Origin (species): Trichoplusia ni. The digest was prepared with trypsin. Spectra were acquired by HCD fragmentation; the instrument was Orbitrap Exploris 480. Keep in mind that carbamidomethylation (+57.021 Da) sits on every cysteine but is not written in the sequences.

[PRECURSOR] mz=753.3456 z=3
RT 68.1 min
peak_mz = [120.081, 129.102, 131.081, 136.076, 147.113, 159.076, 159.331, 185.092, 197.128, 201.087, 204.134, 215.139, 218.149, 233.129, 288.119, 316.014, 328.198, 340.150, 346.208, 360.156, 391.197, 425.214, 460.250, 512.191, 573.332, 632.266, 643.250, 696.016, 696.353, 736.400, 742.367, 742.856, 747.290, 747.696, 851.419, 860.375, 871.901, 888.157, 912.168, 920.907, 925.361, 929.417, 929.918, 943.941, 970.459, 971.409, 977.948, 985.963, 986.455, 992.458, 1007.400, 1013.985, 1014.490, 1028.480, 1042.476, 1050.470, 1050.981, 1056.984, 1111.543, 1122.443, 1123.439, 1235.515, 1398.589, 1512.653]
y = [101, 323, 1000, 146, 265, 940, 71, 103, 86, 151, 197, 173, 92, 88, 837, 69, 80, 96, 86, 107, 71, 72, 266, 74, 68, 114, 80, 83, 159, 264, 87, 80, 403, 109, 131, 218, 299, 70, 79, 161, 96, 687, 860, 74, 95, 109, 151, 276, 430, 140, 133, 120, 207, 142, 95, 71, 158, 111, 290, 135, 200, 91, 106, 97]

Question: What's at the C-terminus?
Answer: Residue: lysine (K).

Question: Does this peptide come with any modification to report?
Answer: Yes, list deamidation on N5.

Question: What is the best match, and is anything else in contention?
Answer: SAELN(deam)GSDRTDPYDYLNQAK
ID confidence: high, 99%

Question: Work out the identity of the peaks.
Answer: {"147.113": "y(1)+", "218.149": "y(2)+", "346.208": "y(3)+", "460.250": "y(4)+", "573.332": "y(5)+", "736.400": "y(6)+", "851.419": "y(7)+", "1014.490": "y(8)+", "1111.543": "y(9)+", "742.367": "y(12)++", "871.901": "y(15)++", "929.417": "y(16)++", "985.963": "y(17)++", "1050.470": "y(18)++", "159.076": "b(2)+", "288.119": "b(3)+", "129.102": "y(1)-H2O+", "328.198": "y(3)-H2O+", "920.907": "y(16)-NH3++", "643.250": "b(7)-NH3+", "131.081": "a(2)+", "201.087": "int(AE)", "391.197": "int(YLN)", "136.076": "immonium Y", "929.918": "y(16)++ isotope"}

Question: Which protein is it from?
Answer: Uncharacterized protein LOC113501910 isoform X1 (LOC113501910, A0A7E5WED3), residues 312 to 331.